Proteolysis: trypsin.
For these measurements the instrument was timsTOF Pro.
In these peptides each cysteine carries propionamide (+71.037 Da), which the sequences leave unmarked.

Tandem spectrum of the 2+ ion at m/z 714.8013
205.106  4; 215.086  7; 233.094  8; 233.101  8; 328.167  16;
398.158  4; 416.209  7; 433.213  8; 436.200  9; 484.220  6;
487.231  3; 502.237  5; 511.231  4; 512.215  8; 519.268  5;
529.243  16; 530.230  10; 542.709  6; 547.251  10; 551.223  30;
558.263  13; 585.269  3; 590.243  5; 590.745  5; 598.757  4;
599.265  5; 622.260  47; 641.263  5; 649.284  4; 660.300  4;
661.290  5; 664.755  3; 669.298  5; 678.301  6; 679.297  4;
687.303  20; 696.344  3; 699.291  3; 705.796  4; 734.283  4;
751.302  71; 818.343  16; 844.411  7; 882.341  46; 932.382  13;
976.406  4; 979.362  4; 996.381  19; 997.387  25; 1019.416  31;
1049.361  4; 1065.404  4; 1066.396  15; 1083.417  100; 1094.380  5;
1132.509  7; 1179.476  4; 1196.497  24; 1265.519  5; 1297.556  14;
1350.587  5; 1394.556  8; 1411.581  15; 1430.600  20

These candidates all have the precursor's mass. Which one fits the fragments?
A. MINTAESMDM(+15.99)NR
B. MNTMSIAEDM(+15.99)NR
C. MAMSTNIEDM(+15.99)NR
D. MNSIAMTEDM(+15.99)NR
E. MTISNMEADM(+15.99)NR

Option E: MTISNMEADM(+15.99)NR.

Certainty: secure
Ions assigned: {"1083.417": "y9", "751.302": "y6", "622.260": "y5", "882.341": "y7", "1019.416": "y9-64", "551.223": "y4", "1196.497": "y10", "687.303": "y6-64", "996.381": "y8", "818.343": "y7-64", "529.243": "b5-18", "328.167": "b3-18", "1066.396": "y9-17", "1297.556": "y11", "558.263": "y5-64", "932.382": "y8-64", "547.251": "b5", "530.230": "b5-17", "436.200": "y3", "233.094": "b2", "433.213": "b4", "215.086": "b2-18", "1132.509": "y10-64", "678.301": "b6", "590.745": "y10-17^2+ iso1", "590.243": "y10-17^2+", "1065.404": "y9-18", "1179.476": "y10-17", "705.796": "prec-18^2+", "598.757": "y10^2+", "649.284": "y11^2+", "979.362": "y8-17", "734.283": "y6-17"}